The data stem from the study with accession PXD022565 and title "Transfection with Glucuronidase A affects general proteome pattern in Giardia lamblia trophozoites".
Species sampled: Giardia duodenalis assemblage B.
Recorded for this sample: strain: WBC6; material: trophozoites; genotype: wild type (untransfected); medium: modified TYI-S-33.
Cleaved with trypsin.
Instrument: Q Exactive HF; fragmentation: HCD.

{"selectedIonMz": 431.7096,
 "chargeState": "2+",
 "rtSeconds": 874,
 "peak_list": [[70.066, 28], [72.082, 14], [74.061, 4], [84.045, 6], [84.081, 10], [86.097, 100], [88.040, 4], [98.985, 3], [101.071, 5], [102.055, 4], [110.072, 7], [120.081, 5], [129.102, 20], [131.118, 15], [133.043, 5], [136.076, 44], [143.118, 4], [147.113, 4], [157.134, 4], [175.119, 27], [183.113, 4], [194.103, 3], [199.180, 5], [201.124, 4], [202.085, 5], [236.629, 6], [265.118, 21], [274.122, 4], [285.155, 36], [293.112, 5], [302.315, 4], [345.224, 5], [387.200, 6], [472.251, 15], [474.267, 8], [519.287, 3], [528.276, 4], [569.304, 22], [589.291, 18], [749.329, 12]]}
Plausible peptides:
- LC[Carbamidomethyl]DEAVR (very strong)
Modifications: carbamidomethylation on C2; Chemical formula: C34H59N11O13S; Monoisotopic mass: 861.4015 Da; Precursor mass error: +3.7 ppm; Cleavages seen: 5 of 6
Interpreted peaks:
175.119,y1+
345.224,y3+
474.267,y4+
589.291,y5+
749.329,y6+
274.122,b2+
72.082,immonium V
84.045,immonium E-H2O
86.097,immonium L/I
88.040,immonium D
102.055,immonium E
133.043,immonium C(cam)